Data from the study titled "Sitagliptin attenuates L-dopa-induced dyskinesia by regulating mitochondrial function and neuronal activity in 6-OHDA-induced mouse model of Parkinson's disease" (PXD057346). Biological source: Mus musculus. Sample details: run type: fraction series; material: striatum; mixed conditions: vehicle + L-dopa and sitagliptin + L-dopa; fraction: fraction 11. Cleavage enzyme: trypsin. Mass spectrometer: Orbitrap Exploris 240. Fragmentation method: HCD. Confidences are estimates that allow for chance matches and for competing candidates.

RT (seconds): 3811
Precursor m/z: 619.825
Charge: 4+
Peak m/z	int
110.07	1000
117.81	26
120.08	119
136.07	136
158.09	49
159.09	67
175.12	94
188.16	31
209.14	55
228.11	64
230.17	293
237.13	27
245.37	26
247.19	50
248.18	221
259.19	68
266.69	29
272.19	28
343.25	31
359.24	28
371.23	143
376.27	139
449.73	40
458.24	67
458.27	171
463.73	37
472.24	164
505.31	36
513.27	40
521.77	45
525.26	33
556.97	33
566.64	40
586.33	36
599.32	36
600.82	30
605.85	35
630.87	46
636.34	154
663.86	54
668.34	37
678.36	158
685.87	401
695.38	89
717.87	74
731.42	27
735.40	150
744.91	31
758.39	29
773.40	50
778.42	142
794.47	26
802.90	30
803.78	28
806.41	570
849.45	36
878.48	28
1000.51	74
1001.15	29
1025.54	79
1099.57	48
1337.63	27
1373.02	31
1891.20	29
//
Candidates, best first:
1) (tmt)-LDYGQHVVAGTPGRVFDM(ox)IR (90%)
Modifications: a TMT 6/10/11-plex tag on the N-terminus and oxidation on M18; Elemental formula: C107[13C]4H175N30[15N]O31S; Calculated monoisotopic mass: 2475.2896 Da; Intensity explained: 65%; Bonds covered: 8 of 19; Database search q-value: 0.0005; Residues the ladder does not order: Y3-G4, A9-I19
Fragment annotation: {"175.12": "y1+", "668.34": "y12++", "717.87": "y13++", "343.25": "b1+", "458.27": "b2+", "678.36": "b4+", "806.41": "b5+", "472.24": "b6++", "521.77": "b7++", "158.09": "y1-NH3+", "371.23": "y3-CH4SO+", "636.34": "y12-CH4SO++", "685.87": "y13-CH4SO++", "758.39": "y14-H2O++", "463.73": "b6-NH3++", "778.42": "a5+", "209.14": "int HV-CO", "237.13": "int HV", "110.07": "H immonium", "120.08": "F immonium", "136.07": "Y immonium", "230.17": "tag ion"}